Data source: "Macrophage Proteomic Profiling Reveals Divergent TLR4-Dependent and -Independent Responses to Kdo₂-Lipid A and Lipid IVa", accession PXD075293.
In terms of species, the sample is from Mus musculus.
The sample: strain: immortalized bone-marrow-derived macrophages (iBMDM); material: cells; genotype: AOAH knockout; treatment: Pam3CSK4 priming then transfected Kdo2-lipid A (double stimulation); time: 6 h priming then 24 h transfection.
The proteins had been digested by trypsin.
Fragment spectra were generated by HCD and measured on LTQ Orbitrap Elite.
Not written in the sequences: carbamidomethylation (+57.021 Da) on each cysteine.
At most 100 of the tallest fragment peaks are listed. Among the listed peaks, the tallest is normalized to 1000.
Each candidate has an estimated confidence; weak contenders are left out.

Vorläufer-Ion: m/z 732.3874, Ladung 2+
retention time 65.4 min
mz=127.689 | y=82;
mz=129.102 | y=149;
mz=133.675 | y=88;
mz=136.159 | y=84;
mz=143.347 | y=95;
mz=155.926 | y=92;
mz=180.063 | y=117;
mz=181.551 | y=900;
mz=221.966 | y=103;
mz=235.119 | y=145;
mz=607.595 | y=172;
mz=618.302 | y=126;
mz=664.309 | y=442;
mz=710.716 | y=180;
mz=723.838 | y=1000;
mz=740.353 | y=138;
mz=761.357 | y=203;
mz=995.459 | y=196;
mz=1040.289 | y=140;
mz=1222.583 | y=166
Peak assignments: 129.102 = y1-H2O, 664.309 = y6, 761.357 = y7, 995.459 = y9, 1222.583 = y11
Call: KLNISFPATGCQK
Certainty: strong
Also possible: none
Chemical formula: C64H106N18O19S
Calculated monoisotopic mass: 1462.7602 Da
Precursor mass error: +0.0 ppm
Share of listed intensity explained: 25%
Backbone bonds with an ion: 4 of 12
From protein: Small ribosomal subunit protein eS6 (Rps6, P62754)
Protein positions: 2-14
Species: Mus musculus
Neutral mass: 1462.760 Da